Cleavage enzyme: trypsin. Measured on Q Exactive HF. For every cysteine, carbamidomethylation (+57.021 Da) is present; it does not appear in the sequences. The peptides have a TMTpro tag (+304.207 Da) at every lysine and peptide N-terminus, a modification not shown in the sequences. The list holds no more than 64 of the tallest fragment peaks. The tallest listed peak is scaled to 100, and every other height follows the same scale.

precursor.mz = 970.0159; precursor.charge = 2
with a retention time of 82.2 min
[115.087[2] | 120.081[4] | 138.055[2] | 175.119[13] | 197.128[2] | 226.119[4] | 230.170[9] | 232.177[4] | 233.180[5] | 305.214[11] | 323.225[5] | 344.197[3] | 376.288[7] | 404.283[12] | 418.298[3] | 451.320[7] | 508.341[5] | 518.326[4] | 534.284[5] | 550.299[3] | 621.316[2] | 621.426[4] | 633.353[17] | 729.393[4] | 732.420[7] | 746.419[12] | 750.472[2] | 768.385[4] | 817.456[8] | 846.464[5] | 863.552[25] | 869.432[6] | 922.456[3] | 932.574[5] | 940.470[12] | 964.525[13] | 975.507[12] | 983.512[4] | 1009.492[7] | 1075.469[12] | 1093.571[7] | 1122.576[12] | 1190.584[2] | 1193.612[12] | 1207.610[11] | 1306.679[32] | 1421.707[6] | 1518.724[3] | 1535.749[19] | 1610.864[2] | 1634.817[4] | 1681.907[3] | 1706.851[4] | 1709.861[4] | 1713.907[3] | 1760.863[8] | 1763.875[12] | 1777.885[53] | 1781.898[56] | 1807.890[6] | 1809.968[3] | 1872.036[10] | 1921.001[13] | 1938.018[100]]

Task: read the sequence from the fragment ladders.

In neutral form, the 2+ precursor at m/z 970.0159 has a mass of 1938.017 Da.

y series (read from the C-terminus; start 19.018, water plus a proton):
y1 175.119: +156.101 = R
y(n) 550.299: +375.180 = unidentified residues
y(n) 746.419: +196.120 = a gap (could be P + V, in either order)
y(n) 817.456: +71.037 = A
y(n) 964.525: +147.069 = F
y(n) 1093.571: +129.046 = E
y(n) 1207.610: +114.039 = N
y(n) 1306.679: +99.069 = V
y(n) 1421.707: +115.028 = D
y(n) 1535.749: +114.042 = N
End of the y ladder to MH+: 403.28 = V with the terminal +304.21

Here is the b series, read from the N-terminus and starting from a proton (1.007):
b1 404.283: +403.276 = V with the terminal +304.21
b2 518.326: +114.043 = N
b3 633.353: +115.027 = D
b4 732.420: +99.067 = V
b5 846.464: +114.044 = N
b6 975.507: +129.043 = E
b7 1122.576: +147.069 = F
b8 1193.612: +71.036 = A

These steps get as far as VNDVNEFA[196.120 Da][375.180 Da]R, leaving the gaps open.

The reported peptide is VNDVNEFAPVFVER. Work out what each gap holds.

PV weighs 196.121, for the gap of 196.120.
FVE weighs 375.179, for the gap of 375.180.
The peptide's calculated mass is 1938.017 Da.

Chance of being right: 0.99
What each peak is:
ion	m/z
Imm-F	120.08
y1	175.12
cleaved tag	305.21
int PVF	344.20
a1	376.29
b1	404.28
b2	518.33
y4	550.30
b3	633.35
y6-NH3	729.39
b4	732.42
y6	746.42
y13²⁺	768.39
y7	817.46
b5	846.46
y8	964.53
b6	975.51
y9	1093.57
b7	1122.58
y10-NH3	1190.58
b8	1193.61
y10	1207.61
y11	1306.68
y12	1421.71
y13-NH3	1518.72
y13	1535.75